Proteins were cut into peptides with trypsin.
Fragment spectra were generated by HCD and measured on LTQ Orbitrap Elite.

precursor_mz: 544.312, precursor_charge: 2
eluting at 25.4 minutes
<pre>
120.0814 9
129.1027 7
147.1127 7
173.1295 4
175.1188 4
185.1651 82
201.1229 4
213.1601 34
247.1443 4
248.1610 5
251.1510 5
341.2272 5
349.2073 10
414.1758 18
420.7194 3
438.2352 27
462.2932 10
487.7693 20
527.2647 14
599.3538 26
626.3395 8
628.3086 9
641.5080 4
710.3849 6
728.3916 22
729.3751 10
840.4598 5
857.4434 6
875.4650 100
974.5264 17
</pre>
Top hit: IVFEHITTK (0.99)
Mods: none
Molecular formula: C51H82N12O14
Share of listed intensity explained: 91%
Neutral mass: 1086.609 Da
Order not fixed by the main ion series: none
Annotated peaks:
<pre>
120.0814 9 immonium F
129.1027 7 y1-H2O
147.1127 7 y1
173.1295 4 ?
175.1188 4 ?
185.1651 82 a2
201.1229 4 ?
213.1601 34 b2
247.1443 4 int. VF
248.1610 5 y2
251.1510 5 int. HI
341.2272 5 ?
349.2073 10 y3
414.1758 18 int. FEH
420.7194 3 ?
438.2352 27 y7++
462.2932 10 y4
487.7693 20 y8++
527.2647 14 int. FEHI
599.3538 26 y5
626.3395 8 b5
628.3086 9 ?
641.5080 4 ?
710.3849 6 y6-H2O
728.3916 22 y6
729.3751 10 ?
840.4598 5 b7
857.4434 6 y7-H2O
875.4650 100 y7
974.5264 17 y8
</pre>